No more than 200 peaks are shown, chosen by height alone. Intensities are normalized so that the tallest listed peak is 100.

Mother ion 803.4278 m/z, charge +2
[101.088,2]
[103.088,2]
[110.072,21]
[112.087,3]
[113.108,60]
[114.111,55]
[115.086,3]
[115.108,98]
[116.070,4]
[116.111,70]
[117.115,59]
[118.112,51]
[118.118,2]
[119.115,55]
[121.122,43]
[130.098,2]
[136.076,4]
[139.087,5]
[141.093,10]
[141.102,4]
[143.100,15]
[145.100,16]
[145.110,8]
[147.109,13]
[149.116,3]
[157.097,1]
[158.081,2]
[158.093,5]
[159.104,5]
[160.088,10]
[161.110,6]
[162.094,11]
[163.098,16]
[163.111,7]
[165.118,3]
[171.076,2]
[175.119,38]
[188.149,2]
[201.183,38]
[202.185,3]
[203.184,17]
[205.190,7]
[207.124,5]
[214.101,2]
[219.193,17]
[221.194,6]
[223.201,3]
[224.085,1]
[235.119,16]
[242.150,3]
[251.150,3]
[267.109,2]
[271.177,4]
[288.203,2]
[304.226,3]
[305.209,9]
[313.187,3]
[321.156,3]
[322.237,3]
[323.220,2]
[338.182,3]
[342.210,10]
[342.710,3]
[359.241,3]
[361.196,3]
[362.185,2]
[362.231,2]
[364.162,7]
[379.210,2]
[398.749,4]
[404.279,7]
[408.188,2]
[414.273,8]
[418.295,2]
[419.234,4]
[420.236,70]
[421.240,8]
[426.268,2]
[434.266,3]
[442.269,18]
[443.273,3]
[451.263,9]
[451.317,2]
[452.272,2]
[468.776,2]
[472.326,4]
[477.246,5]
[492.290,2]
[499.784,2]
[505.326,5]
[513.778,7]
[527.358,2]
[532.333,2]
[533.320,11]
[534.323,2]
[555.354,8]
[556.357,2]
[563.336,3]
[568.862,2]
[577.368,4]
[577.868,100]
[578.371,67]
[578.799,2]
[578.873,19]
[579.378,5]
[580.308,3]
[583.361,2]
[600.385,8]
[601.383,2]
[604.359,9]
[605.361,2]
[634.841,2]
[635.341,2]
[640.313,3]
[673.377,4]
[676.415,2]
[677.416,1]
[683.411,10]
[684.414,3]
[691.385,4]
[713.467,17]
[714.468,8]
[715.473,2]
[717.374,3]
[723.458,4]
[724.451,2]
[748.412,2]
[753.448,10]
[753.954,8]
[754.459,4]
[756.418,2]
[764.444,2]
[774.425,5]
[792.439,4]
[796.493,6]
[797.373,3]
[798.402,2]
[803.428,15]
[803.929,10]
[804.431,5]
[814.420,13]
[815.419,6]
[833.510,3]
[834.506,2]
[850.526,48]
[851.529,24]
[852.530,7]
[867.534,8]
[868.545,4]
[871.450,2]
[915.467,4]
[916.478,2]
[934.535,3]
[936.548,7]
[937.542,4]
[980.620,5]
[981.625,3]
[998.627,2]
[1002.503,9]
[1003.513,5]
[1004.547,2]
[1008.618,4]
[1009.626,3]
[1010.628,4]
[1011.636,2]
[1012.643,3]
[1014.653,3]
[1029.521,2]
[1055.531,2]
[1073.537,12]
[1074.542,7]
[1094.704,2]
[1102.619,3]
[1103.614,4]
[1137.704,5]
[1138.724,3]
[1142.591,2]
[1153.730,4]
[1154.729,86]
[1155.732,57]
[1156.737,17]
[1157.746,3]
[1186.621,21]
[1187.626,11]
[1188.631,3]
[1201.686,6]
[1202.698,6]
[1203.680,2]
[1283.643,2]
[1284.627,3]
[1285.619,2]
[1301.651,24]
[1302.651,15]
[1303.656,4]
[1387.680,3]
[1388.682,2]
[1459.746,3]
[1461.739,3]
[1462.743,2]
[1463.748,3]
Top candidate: [+304.2054]-DIASTPHELYR
Estimated confidence: very strong
Not ruled out: none
Elemental formula: C64[13C]7H112N19[15N]O22 | Theoretical neutral mass: 1604.8465 Da | Precursor mass error: -3.4 ppm | Backbone bonds with an ion: 10 of 10 | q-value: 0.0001 | Source protein: Collagen alpha-2(VI) chain (COL6A2, P12110) | Protein positions: 203-213 | Organism: Homo sapiens | Precursor neutral mass: 1604.841 Da
Fragment assignments:
m/z 115.108: tag reporter
m/z 420.236: b1
m/z 116.111: tag reporter
m/z 113.108: tag reporter
m/z 117.115: tag reporter
m/z 119.115: tag reporter
m/z 114.111: tag reporter
m/z 118.112: tag reporter
m/z 121.122: tag reporter
m/z 175.119: y1
m/z 1186.621: y10
m/z 110.072: imm. H
m/z 803.428: precursor^2
m/z 814.420: y6
m/z 1073.537: y9
m/z 533.320: b2
m/z 1187.626: y10+i
m/z 803.929: precursor^2+i
m/z 604.359: b3
m/z 1002.503: y8
m/z 451.263: y3
m/z 421.240: b1+i
m/z 364.162: int(PHE)
m/z 513.778: b7^2
m/z 1074.542: y9+i
m/z 815.419: y6+i
m/z 158.093: y1-17
m/z 1003.513: y8+i
m/z 774.425: b5-18
m/z 804.431: precursor^2+2i
m/z 505.326: a2
m/z 477.246: int(PHEL)
m/z 673.377: b4-18
m/z 136.076: imm. Y
m/z 792.439: b5
m/z 691.385: b4
m/z 915.467: y7
m/z 338.182: y2
m/z 112.087: imm. R-17
m/z 321.156: y2-17
m/z 1188.631: y10+2i
m/z 580.308: y4
m/z 717.374: y5
m/z 916.478: y7+i
m/z 118.118: tag reporter
m/z 634.841: b9^2
m/z 534.323: b2+i
m/z 605.361: b3+i
m/z 1055.531: y9-18
m/z 764.444: a5
m/z 635.341: b9^2+i

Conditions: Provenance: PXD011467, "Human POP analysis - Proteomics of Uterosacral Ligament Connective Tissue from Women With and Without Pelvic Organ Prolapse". The sample material stems from Homo sapiens. Conditions of this sample: material: uterosacral ligament connective tissue. Peptides were generated by digestion with trypsin. For these measurements the instrument was Q Exactive.